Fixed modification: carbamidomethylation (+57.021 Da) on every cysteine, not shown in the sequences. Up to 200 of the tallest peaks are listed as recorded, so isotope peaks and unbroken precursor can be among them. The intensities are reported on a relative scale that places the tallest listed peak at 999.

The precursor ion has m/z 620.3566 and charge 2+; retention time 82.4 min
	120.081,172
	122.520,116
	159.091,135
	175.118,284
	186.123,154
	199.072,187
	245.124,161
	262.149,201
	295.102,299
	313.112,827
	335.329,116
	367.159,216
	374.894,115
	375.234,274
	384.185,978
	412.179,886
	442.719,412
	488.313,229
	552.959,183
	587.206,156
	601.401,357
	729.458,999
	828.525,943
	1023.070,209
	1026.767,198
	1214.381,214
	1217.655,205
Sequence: (pyro)-QSNVVQLILSR - near certain
Formula: C54H94N16O17 | Monoisotopic mass: 1238.6983 Da | Matched intensity: 72% | Bond coverage: 9 of 10 | Protein match: Transcription termination/antitermination protein NusA (nusA, A0AA87TFX8) | Location: 188-198 | Neutral mass: 1238.699 Da
Peaks accounted for: 175.118 (y1); 262.149 (y2); 375.234 (y3); 488.313 (y4); 601.401 (y5); 729.458 (y6); 828.525 (y7); 199.072 (b2); 313.112 (b3); 412.179 (b4); 245.124 (y2-17); 295.102 (b3-18); 384.185 (a4)

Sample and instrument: Recorded for this sample: material: cell pellet. Enzymatic digestion was performed using trypsin. The instrument used was Q Exactive.